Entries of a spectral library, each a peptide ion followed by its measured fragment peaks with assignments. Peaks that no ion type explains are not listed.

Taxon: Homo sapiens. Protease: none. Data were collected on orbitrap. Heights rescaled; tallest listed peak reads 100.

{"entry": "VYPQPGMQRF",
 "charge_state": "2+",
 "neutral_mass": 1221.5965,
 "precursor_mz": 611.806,
 "peak_list": [[120.081,2,"immonium F"],[136.076,24,"immonium Y"],[155.081,1,"int(PG)"],[198.124,10,"int(PQ-CO)"],[226.119,20,"int(PQ)"],[235.144,13,"a2+"],[263.139,2,"b2+"],[322.187,1,"y2+"],[414.181,2,"int(QPGM)"],[433.218,1,"y3-NH3+"],[450.246,2,"y3+"],[570.280,2,"int(PGMQR)"],[638.308,8,"y5+"],[718.334,13,"y6-NH3+"],[735.360,100,"y6+"],[846.392,6,"y7-NH3+"],[863.420,5,"y7+"],[943.445,4,"y8-NH3+"],[960.472,35,"y8+"]]}
Probability correct: 99%